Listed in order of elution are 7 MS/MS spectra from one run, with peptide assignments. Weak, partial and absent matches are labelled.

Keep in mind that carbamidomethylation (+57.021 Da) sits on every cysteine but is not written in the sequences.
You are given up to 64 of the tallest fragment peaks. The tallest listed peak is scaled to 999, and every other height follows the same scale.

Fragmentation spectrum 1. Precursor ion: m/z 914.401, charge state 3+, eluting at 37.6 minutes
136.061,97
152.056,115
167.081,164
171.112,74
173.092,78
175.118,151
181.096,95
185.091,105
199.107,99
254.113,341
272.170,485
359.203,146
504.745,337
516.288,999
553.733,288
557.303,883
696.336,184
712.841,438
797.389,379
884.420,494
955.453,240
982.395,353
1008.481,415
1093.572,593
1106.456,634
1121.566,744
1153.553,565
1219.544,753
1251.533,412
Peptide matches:
1. ATAS[Phospho]PRPSSGNIPSSPTASGGGS[Phospho]PTSPR	70%
2. ATASPRPS[Phospho]SGNIPSSPTASGGGS[Phospho]PTSPR	10%
3. ATASPRPSS[Phospho]GNIPSSPTASGGGS[Phospho]PTSPR	5%
4. anything else	15%
The doubt is over which residue is modified.
Source protein: Bridging integrator 2 (BIN2, Q9UBW5)
Peak identities for the leading candidate: 557.303 -> y5, 1219.544 -> b12, 1121.566 -> b12-H3PO4, 1106.456 -> b11, 1153.553 -> y13-H3PO4, 884.420 -> y10-H3PO4, 272.170 -> y2, 712.841 -> y16-H3PO4^2+, 1008.481 -> b11-H3PO4, 1251.533 -> y13, 797.389 -> y9-H3PO4, 982.395 -> y10, 504.745 -> b11-H3PO4^2+, 553.733 -> b11^2+, 955.453 -> y11-H3PO4, 167.081 -> int PS-H2O, 175.118 -> y1, 359.203 -> y3, 185.091 -> int PS, 199.107 -> int PT, 181.096 -> int PT-H2O, 173.092 -> b2, 171.112 -> int PT-CO

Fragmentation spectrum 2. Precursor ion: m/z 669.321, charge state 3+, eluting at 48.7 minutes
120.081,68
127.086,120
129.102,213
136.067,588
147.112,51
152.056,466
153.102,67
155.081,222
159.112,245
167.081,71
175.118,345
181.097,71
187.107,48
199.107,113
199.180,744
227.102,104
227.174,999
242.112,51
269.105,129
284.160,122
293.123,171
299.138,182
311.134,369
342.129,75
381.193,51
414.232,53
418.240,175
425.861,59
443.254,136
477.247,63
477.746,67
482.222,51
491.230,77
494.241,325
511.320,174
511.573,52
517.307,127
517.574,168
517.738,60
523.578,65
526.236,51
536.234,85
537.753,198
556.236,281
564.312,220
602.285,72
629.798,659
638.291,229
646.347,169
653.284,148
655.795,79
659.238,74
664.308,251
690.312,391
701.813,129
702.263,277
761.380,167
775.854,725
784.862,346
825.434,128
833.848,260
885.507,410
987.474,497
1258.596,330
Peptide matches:
1. LLLPGSS[Phospho]PSSPEDEVKDR	98%
Backbone bonds with an ion: 10 of 17; Source protein: Protein furry homolog (FRY, Q5TBA9)
Peak identities: 227.174 -> b2, 199.180 -> a2, 629.798 -> y11^2+, 987.474 -> y8, 784.862 -> y15-H3PO4^2+, 175.118 -> y1, 1258.596 -> y11, 494.241 -> y8^2+, 556.236 -> y15^3+, 833.848 -> y15^2+, 664.308 -> y12-H3PO4^2+, 155.081 -> int PG, 537.753 -> y9^2+, 418.240 -> y3, 646.347 -> y5, 761.380 -> y6, 517.307 -> y4, 127.086 -> int PG-CO, 199.107 -> int PE-CO, 227.102 -> int PE, 342.129 -> int PED, 242.112 -> int PGS, 381.193 -> y6^2+

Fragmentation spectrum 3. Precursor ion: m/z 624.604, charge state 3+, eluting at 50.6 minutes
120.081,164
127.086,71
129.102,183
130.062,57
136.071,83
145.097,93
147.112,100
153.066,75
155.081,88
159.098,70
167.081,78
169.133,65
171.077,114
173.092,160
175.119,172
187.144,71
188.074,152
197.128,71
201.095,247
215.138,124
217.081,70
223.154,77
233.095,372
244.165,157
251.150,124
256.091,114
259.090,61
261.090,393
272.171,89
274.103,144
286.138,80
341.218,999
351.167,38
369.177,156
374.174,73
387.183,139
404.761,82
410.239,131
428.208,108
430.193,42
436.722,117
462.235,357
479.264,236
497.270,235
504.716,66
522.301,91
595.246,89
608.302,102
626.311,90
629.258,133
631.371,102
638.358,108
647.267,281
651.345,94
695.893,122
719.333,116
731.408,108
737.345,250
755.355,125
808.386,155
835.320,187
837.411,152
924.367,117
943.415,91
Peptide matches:
1. MEIGDTLSTAEESS[Phospho]PPK	90%
2. MEIGDTLSTAEES[Phospho]SPPK	5%
The doubt is over which residue is modified.
Backbone bonds with an ion: 8 of 16; Source protein: Histone-lysine N-methyltransferase SETD2 (SETD2, Q9BYW2)
Peak identities for the leading candidate: 341.218 -> y3, 261.090 -> b2, 233.095 -> a2, 647.267 -> b6, 497.270 -> y5-H3PO4, 835.320 -> y7-H2O, 129.102 -> y1-H2O, 244.165 -> y2, 274.103 -> int GDT, 629.258 -> b6-H2O, 410.239 -> y4-H3PO4, 755.355 -> y7-H3PO4, 924.367 -> y8, 256.091 -> int GDT-H2O, 147.112 -> y1, 626.311 -> y6-H3PO4, 595.246 -> y5, 286.138 -> int IGD, 374.174 -> b3

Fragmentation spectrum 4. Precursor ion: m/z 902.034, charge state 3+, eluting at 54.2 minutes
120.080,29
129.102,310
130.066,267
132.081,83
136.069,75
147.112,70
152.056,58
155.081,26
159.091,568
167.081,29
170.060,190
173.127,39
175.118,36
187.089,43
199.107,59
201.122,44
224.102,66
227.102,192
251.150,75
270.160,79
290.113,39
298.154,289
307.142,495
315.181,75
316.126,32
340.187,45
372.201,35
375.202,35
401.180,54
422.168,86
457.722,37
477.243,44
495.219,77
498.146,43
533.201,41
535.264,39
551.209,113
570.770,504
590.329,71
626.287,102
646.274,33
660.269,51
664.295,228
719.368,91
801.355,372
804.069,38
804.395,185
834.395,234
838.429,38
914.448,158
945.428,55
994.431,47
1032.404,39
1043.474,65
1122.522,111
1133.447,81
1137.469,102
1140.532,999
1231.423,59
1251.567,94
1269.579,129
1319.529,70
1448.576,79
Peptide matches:
1. WKGYTS[Phospho]DDDTWEPEIHLEDCK	55%
2. WKGYT[Phospho]SDDDTWEPEIHLEDCK	35%
3. WKGYTSDDDT[Phospho]WEPEIHLEDCK	5%
The doubt is over which residue is modified.
Source protein: M-phase phosphoprotein 8 (MPHOSPH8, Q99549)
Peak identities for the leading candidate: 1140.532 -> y9, 159.091 -> Imm-W, 570.770 -> y9^2+, 307.142 -> y2, 801.355 -> y6, 129.102 -> y1-H2O, 298.154 -> b2-NH3, 664.295 -> y5, 227.102 -> int EP, 1269.579 -> y10, 551.209 -> y4, 1122.522 -> y9-H2O, 626.287 -> y10-H2O^2+, 1251.567 -> y10-H2O, 719.368 -> int PEIHLE, 422.168 -> y3, 1133.447 -> b18-NH3^2+, 495.219 -> int HLED, 251.150 -> int IH, 315.181 -> b2, 590.329 -> int PEIHL, 147.112 -> y1, 1043.474 -> y8, 1231.423 -> b10-H2O, 199.107 -> int EP-CO, 401.180 -> y6^2+, 340.187 -> int PEI, 477.243 -> int PEIH, 533.201 -> y4-H2O, 290.113 -> y2-NH3, 535.264 -> b4, 457.722 -> y7^2+, 372.201 -> b3, 316.126 -> int WE

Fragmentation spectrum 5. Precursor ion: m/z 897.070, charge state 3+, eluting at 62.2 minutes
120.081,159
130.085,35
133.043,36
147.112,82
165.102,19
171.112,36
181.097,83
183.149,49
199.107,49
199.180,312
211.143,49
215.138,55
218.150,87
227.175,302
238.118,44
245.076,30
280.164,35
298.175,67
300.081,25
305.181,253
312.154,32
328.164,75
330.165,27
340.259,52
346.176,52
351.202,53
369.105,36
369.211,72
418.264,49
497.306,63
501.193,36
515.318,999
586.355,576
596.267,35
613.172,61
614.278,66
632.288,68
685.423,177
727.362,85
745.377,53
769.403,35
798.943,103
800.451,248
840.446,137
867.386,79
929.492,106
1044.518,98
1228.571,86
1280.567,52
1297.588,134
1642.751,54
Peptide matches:
1. LILTDSGSAPTFCS[Phospho]DDEDVAPLSAK	70%
2. LILTDSGS[Phospho]APTFCSDDEDVAPLSAK	10%
3. LILTDS[Phospho]GSAPTFCSDDEDVAPLSAK	10%
4. LILTDSGSAPT[Phospho]FCSDDEDVAPLSAK	5%
The doubt is over which residue is modified.
Source protein: Protein FAM193A (FAM193A, P78312)
Peak identities for the leading candidate: 515.318 -> y5, 586.355 -> y6, 199.180 -> a2, 227.175 -> b2, 305.181 -> y3, 800.451 -> y8, 685.423 -> y7, 120.081 -> Imm-F, 840.446 -> b9-H2O, 929.492 -> y9, 1044.518 -> y10, 218.150 -> y2, 1228.571 -> y12-H3PO4, 181.097 -> int PT-H2O, 147.112 -> y1, 867.386 -> y16-H3PO4^2+, 328.164 -> int PTF-H2O, 369.211 -> int APLS, 298.175 -> int PLS, 497.306 -> y5-H2O, 215.138 -> int LT, 340.259 -> b3, 346.176 -> int PTF, 418.264 -> y4, 211.143 -> int PL, 199.107 -> int PT, 183.149 -> int PL-CO, 171.112 -> int VA, 133.043 -> Imm-C(cam), 280.164 -> int PLS-H2O, 769.403 -> b8-H2O, 130.085 -> y1-NH3, 312.154 -> int LTD-H2O, 245.076 -> int DE, 330.165 -> int LTD

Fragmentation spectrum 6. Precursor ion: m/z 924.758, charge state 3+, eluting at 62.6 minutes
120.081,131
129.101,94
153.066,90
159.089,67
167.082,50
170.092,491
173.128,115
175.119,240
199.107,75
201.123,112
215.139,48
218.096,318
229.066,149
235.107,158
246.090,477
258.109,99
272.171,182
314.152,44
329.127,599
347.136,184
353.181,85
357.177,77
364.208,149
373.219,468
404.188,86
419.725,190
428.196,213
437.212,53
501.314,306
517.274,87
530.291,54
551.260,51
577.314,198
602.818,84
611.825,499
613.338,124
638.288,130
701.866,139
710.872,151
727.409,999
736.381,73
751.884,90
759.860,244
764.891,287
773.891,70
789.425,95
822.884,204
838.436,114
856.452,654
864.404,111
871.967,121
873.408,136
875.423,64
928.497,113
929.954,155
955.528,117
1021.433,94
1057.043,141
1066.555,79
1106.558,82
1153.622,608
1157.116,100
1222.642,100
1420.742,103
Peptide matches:
1. NMTVEQLLTGS[Phospho]PTS[Phospho]PTVEPEKPTR	98%
Backbone bonds with an ion: 10 of 23; Source protein: (E3-independent) E2 ubiquitin-conjugating enzyme (UBE2O, Q9C0C9)
Peak identities: 727.409 -> y6, 856.452 -> y7, 1153.622 -> y10, 329.127 -> b3-H2O, 611.825 -> y11-H3PO4^2+, 246.090 -> b2, 373.219 -> y3, 218.096 -> a2, 501.314 -> y4, 759.860 -> y13^2+, 175.119 -> y1, 428.196 -> b4-H2O, 822.884 -> y15-H3PO4^2+, 577.314 -> y10^2+, 419.725 -> y7-H2O^2+, 347.136 -> b3, 929.954 -> y17-H3PO4^2+, 710.872 -> y13-H3PO4^2+, 229.066 -> b2-NH3, 364.208 -> y6^2+, 873.408 -> y16-H3PO4^2+, 955.528 -> y8, 173.128 -> int TV-CO, 838.436 -> y7-H2O, 201.123 -> int TV, 1420.742 -> y13-H3PO4, 1222.642 -> y11-H3PO4, 258.109 -> int EQ, 357.177 -> int VEQ, 199.107 -> int PT, 215.139 -> int LT

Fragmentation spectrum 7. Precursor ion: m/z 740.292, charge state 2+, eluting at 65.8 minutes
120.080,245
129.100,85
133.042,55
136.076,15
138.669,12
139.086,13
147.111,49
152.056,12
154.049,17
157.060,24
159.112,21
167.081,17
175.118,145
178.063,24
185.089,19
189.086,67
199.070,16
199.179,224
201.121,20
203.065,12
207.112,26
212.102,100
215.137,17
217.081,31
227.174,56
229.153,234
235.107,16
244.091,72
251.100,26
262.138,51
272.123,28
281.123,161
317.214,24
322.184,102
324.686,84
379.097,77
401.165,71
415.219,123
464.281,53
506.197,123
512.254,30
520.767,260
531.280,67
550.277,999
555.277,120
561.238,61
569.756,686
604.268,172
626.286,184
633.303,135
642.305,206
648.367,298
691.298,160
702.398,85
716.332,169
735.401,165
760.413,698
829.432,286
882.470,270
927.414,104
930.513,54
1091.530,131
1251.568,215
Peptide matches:
1. SSS[Phospho]PNS[Phospho]PLPMFR	90%
Backbone bonds with an ion: 6 of 11; Source protein: C-myc promoter-binding protein (DENND4A, Q7Z401)
Peak identities: 550.277 -> y4, 760.413 -> y6, 569.756 -> y9^2+, 829.432 -> y7-H3PO4, 520.767 -> y9-H3PO4^2+, 120.080 -> Imm-F, 604.268 -> y10-H3PO4^2+, 691.298 -> precursor-H3PO4^2+, 175.118 -> y1, 415.219 -> y7-H3PO4^2+, 927.414 -> y7, 322.184 -> y2, 212.102 -> int PN, 379.097 -> int S[Phospho]PN, 244.091 -> b3-H3PO4, 561.238 -> y9-NH3^2+, 157.060 -> b2-H2O

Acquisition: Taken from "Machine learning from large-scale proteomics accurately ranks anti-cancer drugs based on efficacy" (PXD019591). The sample was prepared from Homo sapiens. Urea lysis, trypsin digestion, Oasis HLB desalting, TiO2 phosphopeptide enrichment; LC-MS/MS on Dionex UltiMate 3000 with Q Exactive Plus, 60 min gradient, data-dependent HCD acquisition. Recorded for this sample: material: cancer cell line. Proteins were digested with trypsin. What were the spectra measured on? Q Exactive Plus.